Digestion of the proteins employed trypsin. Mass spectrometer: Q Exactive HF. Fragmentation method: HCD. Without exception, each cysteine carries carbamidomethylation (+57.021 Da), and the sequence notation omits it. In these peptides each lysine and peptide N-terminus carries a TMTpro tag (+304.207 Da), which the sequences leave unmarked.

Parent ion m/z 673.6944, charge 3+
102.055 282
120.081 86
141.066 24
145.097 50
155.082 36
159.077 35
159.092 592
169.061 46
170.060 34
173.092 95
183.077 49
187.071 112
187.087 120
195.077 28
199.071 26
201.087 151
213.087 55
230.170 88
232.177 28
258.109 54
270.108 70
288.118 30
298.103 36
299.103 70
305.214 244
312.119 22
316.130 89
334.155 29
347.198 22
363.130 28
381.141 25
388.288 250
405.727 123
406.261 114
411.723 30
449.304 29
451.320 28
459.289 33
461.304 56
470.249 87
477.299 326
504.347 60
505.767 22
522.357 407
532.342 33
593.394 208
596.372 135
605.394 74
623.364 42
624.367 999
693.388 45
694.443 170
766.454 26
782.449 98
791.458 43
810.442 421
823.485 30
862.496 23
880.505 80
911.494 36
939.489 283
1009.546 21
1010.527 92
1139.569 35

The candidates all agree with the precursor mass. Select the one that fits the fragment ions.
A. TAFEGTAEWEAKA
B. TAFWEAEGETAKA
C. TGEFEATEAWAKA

Option: B; peptide: TAFWEAEGETAKA.

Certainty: secure
Fragment assignments: 102.055: E immonium; 120.081: F immonium; 145.097: internal TA-CO; 155.082: internal TA-H2O; 159.077: internal EG-CO; 159.092: W immonium; 169.061: internal EG-H2O; 173.092: internal TA; 183.077: internal EA-H2O; 187.071: internal EG; 201.087: internal EA; 258.109: internal AEG; 270.108: internal GET-H2O; 288.118: internal GET; 305.214: whole tag; 316.130: internal WE; 334.155: internal FW; 406.261: b1; 449.304: a2; 459.289: b2-H2O; 477.299: b2; 504.347: y2-H2O; 522.357: y2; 593.394: y3; 596.372: a3; 605.394: internal TAK; 624.367: b3; 694.443: y4; 782.449: a4; 810.442: b4; 823.485: y5; 862.496: y6-H2O; 880.505: y6; 911.494: a5; 939.489: b5; 1009.546: y7; 1010.527: b6; 1139.569: b7